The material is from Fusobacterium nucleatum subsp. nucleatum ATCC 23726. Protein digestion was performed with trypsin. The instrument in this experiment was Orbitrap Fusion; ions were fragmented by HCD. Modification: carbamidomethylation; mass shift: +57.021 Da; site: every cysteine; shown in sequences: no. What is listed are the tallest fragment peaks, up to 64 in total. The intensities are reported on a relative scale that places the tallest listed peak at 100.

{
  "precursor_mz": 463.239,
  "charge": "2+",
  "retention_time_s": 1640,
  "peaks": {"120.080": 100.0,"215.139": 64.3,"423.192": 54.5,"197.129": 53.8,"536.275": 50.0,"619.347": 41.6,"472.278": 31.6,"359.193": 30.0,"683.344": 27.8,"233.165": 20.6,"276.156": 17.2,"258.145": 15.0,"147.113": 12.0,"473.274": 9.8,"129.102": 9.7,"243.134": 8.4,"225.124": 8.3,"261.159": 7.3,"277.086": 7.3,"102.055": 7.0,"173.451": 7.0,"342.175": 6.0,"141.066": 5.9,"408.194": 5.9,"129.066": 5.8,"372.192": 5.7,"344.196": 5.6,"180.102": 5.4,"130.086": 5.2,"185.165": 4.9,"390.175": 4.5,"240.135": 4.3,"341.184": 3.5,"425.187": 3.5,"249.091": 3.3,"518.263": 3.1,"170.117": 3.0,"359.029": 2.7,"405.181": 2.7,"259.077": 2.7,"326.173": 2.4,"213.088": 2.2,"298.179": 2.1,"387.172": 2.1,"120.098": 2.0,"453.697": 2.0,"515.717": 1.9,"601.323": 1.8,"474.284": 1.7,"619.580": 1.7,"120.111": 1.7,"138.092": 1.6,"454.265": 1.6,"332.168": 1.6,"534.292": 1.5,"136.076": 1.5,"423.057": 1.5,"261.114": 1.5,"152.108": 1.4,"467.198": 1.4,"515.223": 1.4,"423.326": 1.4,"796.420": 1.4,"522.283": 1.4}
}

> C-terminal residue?
Lysine, symbol K.

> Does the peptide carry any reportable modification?
Yes. To be listed: oxidation on M5.

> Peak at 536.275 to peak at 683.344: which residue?
Spacing 147.069 -> phenylalanine (F), residue mass 147.068.

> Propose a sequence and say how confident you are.
ELFLM(+15.99)EK, very strong, 99%

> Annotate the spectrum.
147.113 y1 | 276.156 y2 | 423.192 y3 | 536.275 y4 | 683.344 y5 | 342.175 y5++ | 796.420 y6 | 243.134 b2 | 129.102 y1-H2O | 130.086 y1-NH3 | 258.145 y2-H2O | 359.193 y3-CH4SO | 405.181 y3-H2O | 472.278 y4-CH4SO | 518.263 y4-H2O | 619.347 y5-CH4SO | 225.124 b2-H2O | 372.192 b3-H2O | 102.055 a1 | 215.139 a2 | 233.165 internal LF-CO | 249.091 internal M(+15.99)E-CO | 259.077 internal M(+15.99)E-H2O | 261.159 internal LF | 277.086 internal M(+15.99)E | 408.194 internal FLM(+15.99) | 120.080 F immonium

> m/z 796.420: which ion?
m/z 796.420 corresponds to y6, i.e. the last 6 residues (LFLMEK), charge 1+.